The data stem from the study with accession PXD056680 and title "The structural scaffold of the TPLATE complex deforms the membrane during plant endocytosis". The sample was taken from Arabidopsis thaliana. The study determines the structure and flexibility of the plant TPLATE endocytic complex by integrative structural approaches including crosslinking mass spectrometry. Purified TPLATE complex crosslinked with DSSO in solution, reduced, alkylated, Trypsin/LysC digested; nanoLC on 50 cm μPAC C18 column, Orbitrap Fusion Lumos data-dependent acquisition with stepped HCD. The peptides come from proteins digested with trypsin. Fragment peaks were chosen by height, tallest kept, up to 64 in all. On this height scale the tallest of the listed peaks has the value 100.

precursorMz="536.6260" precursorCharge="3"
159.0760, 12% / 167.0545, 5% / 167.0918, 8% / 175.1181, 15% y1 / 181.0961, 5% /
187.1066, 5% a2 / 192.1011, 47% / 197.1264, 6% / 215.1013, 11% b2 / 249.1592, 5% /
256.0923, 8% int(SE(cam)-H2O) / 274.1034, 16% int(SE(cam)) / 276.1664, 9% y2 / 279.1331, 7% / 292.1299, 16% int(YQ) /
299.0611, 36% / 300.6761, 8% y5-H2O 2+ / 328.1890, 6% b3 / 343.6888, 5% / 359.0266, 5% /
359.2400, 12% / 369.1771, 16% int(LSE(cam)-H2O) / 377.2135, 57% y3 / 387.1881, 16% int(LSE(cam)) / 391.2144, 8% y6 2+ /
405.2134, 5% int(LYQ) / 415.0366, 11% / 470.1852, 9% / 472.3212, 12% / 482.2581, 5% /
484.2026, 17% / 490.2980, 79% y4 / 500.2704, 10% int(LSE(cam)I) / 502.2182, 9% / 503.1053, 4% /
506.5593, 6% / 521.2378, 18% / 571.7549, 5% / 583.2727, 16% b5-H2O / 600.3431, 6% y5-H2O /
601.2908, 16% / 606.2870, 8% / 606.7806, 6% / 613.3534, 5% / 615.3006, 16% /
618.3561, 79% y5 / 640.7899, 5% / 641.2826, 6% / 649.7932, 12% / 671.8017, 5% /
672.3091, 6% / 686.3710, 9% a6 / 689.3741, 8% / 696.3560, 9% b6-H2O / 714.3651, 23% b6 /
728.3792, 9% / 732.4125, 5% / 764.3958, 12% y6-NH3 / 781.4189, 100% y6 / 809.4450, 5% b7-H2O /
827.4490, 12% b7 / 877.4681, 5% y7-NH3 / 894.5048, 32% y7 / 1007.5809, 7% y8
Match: VDLSE(cam)ILYQITTR, probability 70%